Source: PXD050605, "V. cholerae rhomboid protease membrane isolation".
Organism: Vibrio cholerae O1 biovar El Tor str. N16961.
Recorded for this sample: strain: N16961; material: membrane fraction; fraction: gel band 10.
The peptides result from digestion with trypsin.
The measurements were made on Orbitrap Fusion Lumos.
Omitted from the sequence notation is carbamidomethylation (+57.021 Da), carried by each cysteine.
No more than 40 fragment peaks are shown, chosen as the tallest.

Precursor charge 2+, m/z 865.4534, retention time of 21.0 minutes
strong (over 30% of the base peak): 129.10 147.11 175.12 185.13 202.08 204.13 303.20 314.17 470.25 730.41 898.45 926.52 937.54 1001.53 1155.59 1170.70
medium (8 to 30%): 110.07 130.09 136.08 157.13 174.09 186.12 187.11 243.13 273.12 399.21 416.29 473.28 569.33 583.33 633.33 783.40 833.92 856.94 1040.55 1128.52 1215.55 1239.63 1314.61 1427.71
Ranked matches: {"NSAGDDPTKLESVLVGK": "firm"}
Molecular formula: C73H124N20O28; Theoretical neutral mass: 1728.8894 Da; Bond coverage: 9 of 16; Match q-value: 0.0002; Observed mass: 1728.892 Da; Order not shown by the fragments: N1-S2, G4-D6, P7-E11
Peaks accounted for:
129.10: y1-18
130.09: y1-17
147.11: y1
174.09: a2
186.12: y2-18
187.11: y2-17
202.08: b2
204.13: y2
243.13: internal LE
273.12: b3
303.20: y3
416.29: y4
569.33: internal PTKLE
783.40: b16-18(2+)
856.94: prec-17(2+)
1128.52: b11
1170.70: y11
1215.55: b12
1314.61: b13
1427.71: b14